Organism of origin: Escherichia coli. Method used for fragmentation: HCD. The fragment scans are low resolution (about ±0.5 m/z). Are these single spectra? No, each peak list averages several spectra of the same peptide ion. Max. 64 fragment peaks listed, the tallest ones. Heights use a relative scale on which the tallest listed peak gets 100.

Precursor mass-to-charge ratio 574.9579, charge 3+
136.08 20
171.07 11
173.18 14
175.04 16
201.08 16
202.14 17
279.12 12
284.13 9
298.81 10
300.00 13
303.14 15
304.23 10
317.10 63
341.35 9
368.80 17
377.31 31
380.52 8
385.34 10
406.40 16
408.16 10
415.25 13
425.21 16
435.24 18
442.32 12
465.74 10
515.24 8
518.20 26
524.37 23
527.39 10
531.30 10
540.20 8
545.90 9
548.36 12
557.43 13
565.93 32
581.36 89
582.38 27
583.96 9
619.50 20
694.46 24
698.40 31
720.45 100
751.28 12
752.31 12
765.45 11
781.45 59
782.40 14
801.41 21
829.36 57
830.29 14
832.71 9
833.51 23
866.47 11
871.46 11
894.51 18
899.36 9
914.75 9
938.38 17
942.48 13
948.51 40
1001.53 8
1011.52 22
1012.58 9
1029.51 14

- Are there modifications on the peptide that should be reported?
  No.

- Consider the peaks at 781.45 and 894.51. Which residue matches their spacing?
  A difference of 113.06 is observed; it matches leucine or isoleucine (L/I), residue mass 113.08.

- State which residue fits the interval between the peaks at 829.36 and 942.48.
  gap=113.12; residue=leucine or isoleucine (L/I); residue mass=113.08

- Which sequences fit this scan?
  GTRPDNGMLSLGVSYR
Certainty: very high, 99%

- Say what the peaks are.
  imm. Y: 136.08
y1: 175.04
b8-H2O^2: 406.40
b8^2: 415.25
y3: 425.21
b10^2: 515.24
y4: 524.37
b5: 527.39
y5: 581.36
y5 iso1: 582.38
y6: 694.46
b7: 698.40
y7: 781.45
y7 iso1: 782.40
b8: 829.36
b8 iso1: 830.29
y15^2: 833.51
y8: 894.51
b9: 942.48
b10-H2O: 1011.52
b10-H2O iso1: 1012.58
b10: 1029.51

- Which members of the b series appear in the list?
  b5, b7, b8, b9 and b10.